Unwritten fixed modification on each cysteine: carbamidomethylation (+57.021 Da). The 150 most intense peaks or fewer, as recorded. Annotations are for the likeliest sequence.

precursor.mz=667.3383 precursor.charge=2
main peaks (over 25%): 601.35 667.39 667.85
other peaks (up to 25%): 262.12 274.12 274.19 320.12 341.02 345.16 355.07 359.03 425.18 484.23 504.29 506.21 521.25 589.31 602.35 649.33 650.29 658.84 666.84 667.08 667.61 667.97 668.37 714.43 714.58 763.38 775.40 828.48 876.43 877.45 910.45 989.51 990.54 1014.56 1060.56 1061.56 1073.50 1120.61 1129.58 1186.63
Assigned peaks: 274.12 -> b3 | 274.19 -> y2 | 345.16 -> b4 | 589.31 -> y4 | 775.40 -> y5 | 876.43 -> y6 | 989.51 -> y7 | 1060.56 -> y8 | 1061.56 -> y8+i
What it could be: {"AAMALTWWEVR": "near certain, 99%"}
Modifications: none | Theoretical neutral mass: 1332.6649 Da | Explained intensity: 19% | Bonds covered: 6 of 10 | Source protein: Iron-sulfur cluster-binding protein, Rieske family (MXAN_6489, Q1CYB2) | Order taken from the database: A1-M3, W8-E9, V10-R11

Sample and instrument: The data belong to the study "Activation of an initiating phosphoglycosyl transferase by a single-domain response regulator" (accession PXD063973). Sample organism: Myxococcus xanthus DK 1622. Sample details: strain: DK1622 background; material: cells. Peptides were produced with trypsin as the protease. Instrument: Orbitrap Exploris 480, HCD.